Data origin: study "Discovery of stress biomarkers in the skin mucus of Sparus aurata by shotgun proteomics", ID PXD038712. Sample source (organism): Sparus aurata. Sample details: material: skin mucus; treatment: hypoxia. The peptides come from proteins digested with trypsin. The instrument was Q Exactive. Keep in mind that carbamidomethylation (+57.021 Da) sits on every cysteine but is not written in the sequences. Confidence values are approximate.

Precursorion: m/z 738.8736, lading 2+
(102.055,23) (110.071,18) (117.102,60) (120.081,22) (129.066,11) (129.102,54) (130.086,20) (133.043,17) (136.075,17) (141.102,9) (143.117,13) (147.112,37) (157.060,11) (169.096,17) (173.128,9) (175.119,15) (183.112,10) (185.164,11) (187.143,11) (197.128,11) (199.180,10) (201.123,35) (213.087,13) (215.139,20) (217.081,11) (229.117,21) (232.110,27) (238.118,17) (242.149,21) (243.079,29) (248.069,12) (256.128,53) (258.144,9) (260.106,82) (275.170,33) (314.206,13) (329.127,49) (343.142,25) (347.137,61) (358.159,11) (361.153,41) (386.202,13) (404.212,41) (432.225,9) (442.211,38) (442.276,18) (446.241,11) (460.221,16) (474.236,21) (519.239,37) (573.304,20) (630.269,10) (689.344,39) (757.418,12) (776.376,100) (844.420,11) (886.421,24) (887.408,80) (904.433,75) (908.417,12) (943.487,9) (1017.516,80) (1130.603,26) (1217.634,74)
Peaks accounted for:
ion	m/z
imm E	102.06
internal GA	129.07
y(1)-18	129.10
y(1)-17	130.09
imm C(cam)	133.04
y(1)	147.11
y(2)-17	201.12
internal LD	229.12
a(2)	232.11
internal IQ	242.15
internal CS	248.07
y(3)-17	258.14
b(2)	260.11
y(3)	275.17
internal SLI	314.21
b(3)-18	329.13
internal CSL-18	343.14
b(3)	347.14
internal LDE	358.16
internal CSL	361.15
y(4)-18	386.20
y(4)	404.21
a(4)	432.23
b(4)-18	442.21
b(4)	460.22
internal CSLI	474.24
y(5)	519.24
b(5)	573.30
y(7)	689.34
y(8)	776.38
y(9)-18	886.42
y(9)-17	887.41
y(9)	904.43
y(10)	1017.52
y(11)	1130.60
y(12)	1217.63
Top candidate: VCSLIQSGLDEGAK (0.99)
Modifications: only the fixed ones
Precursor mass error: +2.5 ppm
Intensity explained: 73%
Cleavages seen: 10 of 13
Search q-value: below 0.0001
Observed mass: 1475.733 Da
Order taken from the database: V1-C2, G8-L9, G12-A13